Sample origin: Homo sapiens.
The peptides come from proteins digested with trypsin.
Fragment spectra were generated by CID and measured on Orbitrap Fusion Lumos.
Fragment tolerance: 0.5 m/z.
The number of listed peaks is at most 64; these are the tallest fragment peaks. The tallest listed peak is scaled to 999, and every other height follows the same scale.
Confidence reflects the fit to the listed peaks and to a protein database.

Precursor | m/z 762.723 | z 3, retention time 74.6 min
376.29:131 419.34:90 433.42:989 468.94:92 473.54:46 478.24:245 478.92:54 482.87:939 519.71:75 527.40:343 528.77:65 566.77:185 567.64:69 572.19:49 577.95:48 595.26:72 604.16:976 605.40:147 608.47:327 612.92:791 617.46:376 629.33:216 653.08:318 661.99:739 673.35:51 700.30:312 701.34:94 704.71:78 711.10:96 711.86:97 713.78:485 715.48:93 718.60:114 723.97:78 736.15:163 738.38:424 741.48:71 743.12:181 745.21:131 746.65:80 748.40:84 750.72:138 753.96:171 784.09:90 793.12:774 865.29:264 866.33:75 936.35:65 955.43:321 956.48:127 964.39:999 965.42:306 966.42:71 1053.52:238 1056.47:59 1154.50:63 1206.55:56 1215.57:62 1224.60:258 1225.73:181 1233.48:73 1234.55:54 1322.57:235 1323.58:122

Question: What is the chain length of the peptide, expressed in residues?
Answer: The peptide has 18 residues.

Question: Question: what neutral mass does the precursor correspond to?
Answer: Applying (m/z − 1.00728) × 3 yields 2285.147 Da.

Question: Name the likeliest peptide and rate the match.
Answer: [TMT6plex]-GPGMGVHVPATPQGS[Phospho]PMK[TMT6plex] 0.99

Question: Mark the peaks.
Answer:
964.39,b8
433.42,b7++
604.16,y3
482.87,b8++
612.92,y10-H3PO4++ or y9++
793.12,b15-H3PO4++
661.99,y10++
617.46,b11++
527.40,y7++
608.47,b11-H2O++
955.43,y7-H3PO4
965.42,b8 isotope
865.29,b7
1224.60,y10-H3PO4
478.24,y7-H3PO4++
1053.52,y7
1322.57,y10
629.33,b5
566.77,b10++
1225.73,y10-H3PO4 isotope
376.29,y1
1323.58,y10 isotope
866.33,b7 isotope
1233.48,b11
528.77,y8-H3PO4++
1154.50,y8
1215.57,b11-H2O
1056.47,y8-H3PO4
1234.55,b11 isotope
673.35,y4-H3PO4
572.19,b4
577.95,y8++